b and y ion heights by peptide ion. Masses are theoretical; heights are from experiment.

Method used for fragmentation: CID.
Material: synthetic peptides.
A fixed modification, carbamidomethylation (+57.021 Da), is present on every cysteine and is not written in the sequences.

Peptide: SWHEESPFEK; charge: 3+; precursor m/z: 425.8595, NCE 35
(147.11; 90) [y1]
(260.64; 829) [y4^2]
(270.61; 30) [b4^2]
(274.12; 80) [b2]
(276.16; 50) [y2]
(304.16; 160) [y5^2]
(335.14; 160) [b5^2]
(368.68; 70) [y6^2]
(378.65; 430) [b6^2]
(411.18; 140) [b3]
(433.20; 20) [y7^2]
(500.71; 130) [b8^2]
(501.73; 549) [y8^2]
(520.28; 999) [y4]
(540.22; 60) [b4]
(565.23; 190) [b9^2]
(594.77; 559) [y9^2]
(607.31; 230) [y5]
(669.26; 100) [b5]
(736.35; 20) [y6]
(756.29; 260) [b6]
(865.39; 20) [y7]

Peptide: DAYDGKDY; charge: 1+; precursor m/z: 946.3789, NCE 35
(350.13; 70) [b3]
(425.20; 70) [y3]
(465.16; 120) [b4]
(482.22; 380) [y4]
(522.18; 190) [b5]
(597.25; 220) [y5]
(650.28; 310) [b6]
(760.31; 300) [y6]
(765.30; 999) [b7]
(831.35; 490) [y7]

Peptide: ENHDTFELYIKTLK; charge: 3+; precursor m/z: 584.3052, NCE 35
(361.24; 182) [y3]
(383.25; 272) [y6^2]
(439.79; 999) [y7^2]
(489.34; 182) [y4]
(504.31; 91) [y8^2]
(575.25; 363) [b9^2]
(602.42; 454) [y5]
(628.37; 182) [y10^2]
(685.88; 272) [y11^2]
(754.41; 454) [y12^2]
(765.49; 545) [y6]
(802.90; 182) [b13^2]
(873.34; 182) [b7]
(878.57; 182) [y7]

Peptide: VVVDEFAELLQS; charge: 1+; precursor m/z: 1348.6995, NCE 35
(689.35; 20) [b6]
(760.39; 30) [b7]
(889.43; 130) [b8]
(1002.51; 759) [b9]
(1115.60; 999) [b10]
(1243.66; 410) [b11]

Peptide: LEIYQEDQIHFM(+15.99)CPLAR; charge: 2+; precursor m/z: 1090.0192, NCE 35
(456.29; 193) [y4]
(519.28; 64) [b4]
(580.79; 32) [y9^2]
(616.32; 354) [y5]
(647.34; 97) [b5]
(702.33; 64) [y11^2]
(763.36; 193) [y6]
(776.38; 64) [b6]
(782.36; 32) [b12^2]
(830.88; 32) [y13^2]
(862.38; 64) [b13^2]
(891.41; 161) [b7]
(910.43; 612) [y7]
(912.41; 354) [y14^2]
(968.96; 226) [y15^2]
(1019.47; 226) [b8]
(1047.49; 999) [y8]
(1132.55; 226) [b9]
(1160.57; 193) [y9]
(1269.61; 419) [b10]
(1288.63; 322) [y10]
(1403.66; 226) [y11]
(1416.68; 226) [b11]
(1532.70; 161) [y12]
(1563.71; 97) [b12]
(1660.76; 32) [y13]
(1723.75; 64) [b13]
(1933.88; 64) [b15]

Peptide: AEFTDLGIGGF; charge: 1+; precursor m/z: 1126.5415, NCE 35
(450.23; 30) [y5]
(563.32; 70) [y6]
(564.23; 30) [b5]
(677.31; 210) [b6]
(678.35; 70) [y7]
(734.34; 230) [b7]
(779.39; 70) [y8]
(847.42; 999) [b8]
(904.44; 330) [b9]
(926.46; 100) [y9]
(961.46; 330) [b10]
(1055.50; 40) [y10]

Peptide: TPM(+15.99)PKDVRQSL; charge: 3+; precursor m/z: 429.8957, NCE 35
(132.10; 22) [y1]
(199.11; 33) [b2]
(219.13; 11) [y2]
(286.15; 11) [b5^2]
(301.68; 11) [y5^2]
(343.66; 43) [b6^2]
(359.20; 11) [y6^2]
(393.20; 33) [b7^2]
(471.77; 293) [y8^2]
(503.29; 54) [y4]
(535.28; 43) [b9^2]
(545.29; 402) [y9^2]
(571.29; 33) [b5]
(578.79; 196) [b10^2]
(593.82; 999) [y10^2]
(602.36; 65) [y5]
(686.32; 11) [b6]
(717.39; 33) [y6]
(942.54; 22) [y8]

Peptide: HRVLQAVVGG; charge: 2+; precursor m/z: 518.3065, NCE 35
(232.13; 60) [y3]
(294.17; 10) [b2]
(317.69; 10) [b5^2]
(353.21; 130) [b6^2]
(402.23; 10) [y5]
(402.75; 669) [b7^2]
(449.78; 10) [y9^2]
(452.28; 999) [b8^2]
(480.79; 310) [b9^2]
(506.32; 120) [b4]
(634.38; 50) [b5]
(705.42; 60) [b6]
(804.48; 240) [b7]
(903.55; 10) [b8]

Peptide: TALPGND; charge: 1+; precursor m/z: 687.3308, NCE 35
(248.09; 20) [y2]
(305.11; 10) [y3]
(383.23; 10) [b4]
(402.16; 999) [y4]
(515.25; 110) [y5]
(554.29; 40) [b6]